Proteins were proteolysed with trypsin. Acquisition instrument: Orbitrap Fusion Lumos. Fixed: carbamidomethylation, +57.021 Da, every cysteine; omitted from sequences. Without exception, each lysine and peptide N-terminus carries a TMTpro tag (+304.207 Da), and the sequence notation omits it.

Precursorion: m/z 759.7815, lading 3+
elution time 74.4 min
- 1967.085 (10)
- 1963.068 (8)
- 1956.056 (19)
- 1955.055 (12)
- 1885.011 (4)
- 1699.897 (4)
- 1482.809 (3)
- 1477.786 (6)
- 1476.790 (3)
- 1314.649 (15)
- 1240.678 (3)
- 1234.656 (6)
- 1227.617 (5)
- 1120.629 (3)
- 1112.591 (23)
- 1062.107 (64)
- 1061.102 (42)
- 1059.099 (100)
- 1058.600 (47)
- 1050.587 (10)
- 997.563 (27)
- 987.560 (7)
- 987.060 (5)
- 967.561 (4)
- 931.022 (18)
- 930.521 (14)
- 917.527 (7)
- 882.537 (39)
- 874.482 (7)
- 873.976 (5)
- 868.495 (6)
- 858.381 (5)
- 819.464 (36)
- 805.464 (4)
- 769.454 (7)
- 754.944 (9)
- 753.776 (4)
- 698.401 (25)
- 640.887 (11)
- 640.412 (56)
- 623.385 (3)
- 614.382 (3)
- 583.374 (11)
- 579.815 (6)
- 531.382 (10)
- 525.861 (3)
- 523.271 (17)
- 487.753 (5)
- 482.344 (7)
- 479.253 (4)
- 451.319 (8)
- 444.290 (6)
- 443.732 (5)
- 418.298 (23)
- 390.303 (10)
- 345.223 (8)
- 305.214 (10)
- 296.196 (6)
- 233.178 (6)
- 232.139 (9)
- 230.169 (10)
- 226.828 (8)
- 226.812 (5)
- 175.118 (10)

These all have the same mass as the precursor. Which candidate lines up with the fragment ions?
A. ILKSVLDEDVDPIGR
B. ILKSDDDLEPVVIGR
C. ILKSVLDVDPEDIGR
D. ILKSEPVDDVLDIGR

Chosen: B (ILKSDDDLEPVVIGR). Compare the matched b and y ions: 11 for A, 23 for B, 11 for C and 11 for D.

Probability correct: 0.99
Peak identities: 175.118 -> y1, 232.139 -> y2, 296.196 -> int. PVV, 305.214 -> whole tag, 345.223 -> y3, 390.303 -> a1, 418.298 -> b1, 444.290 -> y4, 482.344 -> b3++, 525.861 -> b4++, 531.382 -> b2, 583.374 -> b5++, 623.385 -> y6-NH3, 640.412 -> y6, 640.887 -> b6++, 698.401 -> b7++, 753.776 -> p-H2O+++, 754.944 -> b8++, 769.454 -> y7, 819.464 -> b9++, 873.976 -> y13++, 874.482 -> y13++ M+1, 882.537 -> y8, 917.527 -> b11++, 930.521 -> y14++, 931.022 -> y14++ M+1, 997.563 -> y9, 1112.591 -> y10, 1227.617 -> y11, 1314.649 -> y12